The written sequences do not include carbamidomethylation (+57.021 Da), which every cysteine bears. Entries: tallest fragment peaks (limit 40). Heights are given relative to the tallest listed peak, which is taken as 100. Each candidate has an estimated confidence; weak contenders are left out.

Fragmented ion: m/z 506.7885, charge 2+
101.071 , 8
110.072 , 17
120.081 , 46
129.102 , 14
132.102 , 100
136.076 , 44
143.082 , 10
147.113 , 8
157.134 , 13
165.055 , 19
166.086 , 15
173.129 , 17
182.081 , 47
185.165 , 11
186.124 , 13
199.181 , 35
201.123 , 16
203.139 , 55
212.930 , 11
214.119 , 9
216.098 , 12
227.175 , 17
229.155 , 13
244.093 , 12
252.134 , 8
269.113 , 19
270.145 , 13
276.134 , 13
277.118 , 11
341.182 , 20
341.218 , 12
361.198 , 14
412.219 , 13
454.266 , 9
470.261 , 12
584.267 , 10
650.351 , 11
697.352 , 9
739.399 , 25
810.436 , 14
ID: IINEPTAAAL (99%)
Chemical formula: C45H77N11O15; Monoisotopic mass: 1011.5601 Da; Cleavages seen: 6 of 9; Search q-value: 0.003; Peptide ends: one end was not made by the enzyme; Stretches of unproven order: P5-A7
Annotated peaks: 132.102 (y1), 203.139 (y2), 227.175 (b2), 341.218 (b3), 470.261 (b4), 739.399 (b7), 810.436 (b8), 650.351 (b6-H2O), 199.181 (a2), 214.119 (AAA internal), 252.134 (PTA-H2O internal), 270.145 (PTA internal), 341.182 (PTAA internal), 412.219 (PTAAA internal)

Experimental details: This sample is of Legionella pneumophila origin. Protein cleavage by trypsin. Tandem mass spectra were obtained on Q Exactive by means of HCD fragmentation.